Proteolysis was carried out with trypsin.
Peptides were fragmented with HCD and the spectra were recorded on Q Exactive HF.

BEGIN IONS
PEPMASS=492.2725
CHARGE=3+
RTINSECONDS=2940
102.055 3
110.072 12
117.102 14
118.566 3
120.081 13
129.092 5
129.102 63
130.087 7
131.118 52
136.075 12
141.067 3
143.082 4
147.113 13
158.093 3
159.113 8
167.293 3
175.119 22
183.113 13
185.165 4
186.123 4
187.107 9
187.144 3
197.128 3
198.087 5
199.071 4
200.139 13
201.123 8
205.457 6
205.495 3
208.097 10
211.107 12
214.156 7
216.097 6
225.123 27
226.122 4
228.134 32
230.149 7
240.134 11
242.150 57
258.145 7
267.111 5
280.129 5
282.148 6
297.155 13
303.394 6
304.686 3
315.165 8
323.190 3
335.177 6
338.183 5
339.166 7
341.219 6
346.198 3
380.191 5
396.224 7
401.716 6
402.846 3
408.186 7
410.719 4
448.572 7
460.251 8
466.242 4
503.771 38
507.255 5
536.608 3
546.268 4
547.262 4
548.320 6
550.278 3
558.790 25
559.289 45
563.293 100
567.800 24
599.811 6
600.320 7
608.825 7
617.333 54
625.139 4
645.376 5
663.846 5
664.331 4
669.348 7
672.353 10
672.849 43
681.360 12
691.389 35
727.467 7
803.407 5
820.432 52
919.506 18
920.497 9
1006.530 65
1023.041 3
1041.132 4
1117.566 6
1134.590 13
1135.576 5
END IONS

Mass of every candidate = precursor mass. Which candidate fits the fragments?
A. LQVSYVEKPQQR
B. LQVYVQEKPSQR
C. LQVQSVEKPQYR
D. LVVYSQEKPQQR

Best fit: C

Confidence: firm
Fragment ions: y1 175.119, y2 338.183, y3 466.242, y4 563.293, y4(2+) 282.148, y5 691.389, y5(2+) 346.198, y6 820.432, y6(2+) 410.719, y7 919.506, y7(2+) 460.251, y8 1006.530, y8(2+) 503.771, y9 1134.590, y9(2+) 567.800, y10(2+) 617.333, y11(2+) 681.360, b2 242.150, b3 341.219, y1-17 158.093, y4-17 546.268, y6-17 803.407, y6-18(2+) 401.716, y9-17 1117.566, y9-18(2+) 558.790, y9-17(2+) 559.289, y10-17(2+) 608.825, y11-18(2+) 672.353, y11-17(2+) 672.849, b2-17 225.123, a2 214.156, internal SV-28 159.113, internal SV 187.107, internal QS-18 198.087, internal QV-28 200.139, internal QS 216.097, internal QV 228.134, internal EK-28 230.149, internal EK-18 240.134, internal EK 258.145, internal VQS-18 297.155, internal VQS 315.165, imm(E) 102.055, imm(Y) 136.075